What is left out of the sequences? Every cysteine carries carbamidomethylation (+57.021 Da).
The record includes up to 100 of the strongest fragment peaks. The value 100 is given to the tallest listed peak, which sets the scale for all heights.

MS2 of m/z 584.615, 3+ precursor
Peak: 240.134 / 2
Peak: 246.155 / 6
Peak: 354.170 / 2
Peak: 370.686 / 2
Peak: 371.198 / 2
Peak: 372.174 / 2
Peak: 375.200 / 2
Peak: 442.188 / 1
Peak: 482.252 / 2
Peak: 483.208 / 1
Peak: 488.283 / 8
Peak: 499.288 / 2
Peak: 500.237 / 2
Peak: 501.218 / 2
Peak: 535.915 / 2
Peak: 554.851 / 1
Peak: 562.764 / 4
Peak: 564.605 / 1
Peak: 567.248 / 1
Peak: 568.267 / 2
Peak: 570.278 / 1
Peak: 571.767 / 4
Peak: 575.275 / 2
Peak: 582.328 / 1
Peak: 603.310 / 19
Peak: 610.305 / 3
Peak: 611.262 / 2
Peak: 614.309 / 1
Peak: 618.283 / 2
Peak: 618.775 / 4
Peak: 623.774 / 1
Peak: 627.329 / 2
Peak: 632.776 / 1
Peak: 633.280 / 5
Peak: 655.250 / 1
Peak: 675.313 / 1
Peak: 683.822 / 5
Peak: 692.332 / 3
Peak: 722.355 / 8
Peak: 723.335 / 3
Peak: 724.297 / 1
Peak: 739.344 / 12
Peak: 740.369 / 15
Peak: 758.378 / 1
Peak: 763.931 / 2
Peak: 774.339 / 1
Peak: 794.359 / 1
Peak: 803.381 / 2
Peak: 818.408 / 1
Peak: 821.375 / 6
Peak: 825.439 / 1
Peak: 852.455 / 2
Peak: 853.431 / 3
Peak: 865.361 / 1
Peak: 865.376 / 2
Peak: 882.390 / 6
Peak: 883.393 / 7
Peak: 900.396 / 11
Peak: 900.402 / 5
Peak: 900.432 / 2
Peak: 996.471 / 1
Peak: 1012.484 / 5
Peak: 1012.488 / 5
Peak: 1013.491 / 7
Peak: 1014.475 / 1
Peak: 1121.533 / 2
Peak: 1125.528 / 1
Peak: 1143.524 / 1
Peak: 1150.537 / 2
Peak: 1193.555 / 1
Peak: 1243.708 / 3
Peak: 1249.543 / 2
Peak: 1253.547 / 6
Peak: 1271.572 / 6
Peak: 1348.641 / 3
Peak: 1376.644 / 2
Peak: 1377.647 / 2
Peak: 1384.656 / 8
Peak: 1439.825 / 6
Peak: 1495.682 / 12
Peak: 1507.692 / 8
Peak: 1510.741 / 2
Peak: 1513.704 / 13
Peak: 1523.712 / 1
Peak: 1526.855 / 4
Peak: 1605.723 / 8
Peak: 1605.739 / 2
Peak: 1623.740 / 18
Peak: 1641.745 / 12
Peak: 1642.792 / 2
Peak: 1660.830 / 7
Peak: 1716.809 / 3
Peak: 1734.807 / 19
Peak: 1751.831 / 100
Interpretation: no reliable match

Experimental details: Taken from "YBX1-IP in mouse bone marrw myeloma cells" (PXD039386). Sample species: Mus musculus. The sample: material: bone marrow myeloma cells; treatment: immunoprecipitation with anti-YBX1 antibody; extract: YBX1 immunoprecipitate, in-gel trypsin digest. The peptides come from proteins digested with trypsin. Recorded with CID fragmentation (instrument: Q Exactive HF).